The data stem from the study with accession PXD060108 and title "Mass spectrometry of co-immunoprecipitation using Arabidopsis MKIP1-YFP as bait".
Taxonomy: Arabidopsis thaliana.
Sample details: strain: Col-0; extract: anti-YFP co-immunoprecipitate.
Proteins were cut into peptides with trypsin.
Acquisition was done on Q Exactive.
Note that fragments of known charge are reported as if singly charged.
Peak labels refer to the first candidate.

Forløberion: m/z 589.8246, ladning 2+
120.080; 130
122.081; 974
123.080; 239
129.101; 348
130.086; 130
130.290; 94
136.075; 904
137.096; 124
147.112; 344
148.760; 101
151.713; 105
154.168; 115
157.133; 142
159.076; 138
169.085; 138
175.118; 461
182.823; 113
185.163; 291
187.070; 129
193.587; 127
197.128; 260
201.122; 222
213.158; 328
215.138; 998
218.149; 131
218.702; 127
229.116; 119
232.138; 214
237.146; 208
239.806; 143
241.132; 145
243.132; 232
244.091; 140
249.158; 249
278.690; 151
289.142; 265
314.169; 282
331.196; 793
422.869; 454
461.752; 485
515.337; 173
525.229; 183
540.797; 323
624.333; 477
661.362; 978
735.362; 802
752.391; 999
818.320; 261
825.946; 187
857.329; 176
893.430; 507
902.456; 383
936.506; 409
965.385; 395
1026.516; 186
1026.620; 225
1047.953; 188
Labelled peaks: 129.101: y1-H2O, 130.086: y1-NH3, 136.075: imm. Y, 147.112: y1, 201.122: y2-NH3, 215.138: a2, 218.149: y2, 243.132: b2, 314.169: b3, 624.333: y6, 735.362: y7-NH3, 752.391: y7, 936.506: y9
Putative peptide: ELAIQSYGVAK
Match confidence: high, 99%
Monoisotopic mass: 1177.6343 Da | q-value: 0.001 | Measured neutral mass: 1177.635 Da | Residues the ladder does not order: E1-L2, S6-V9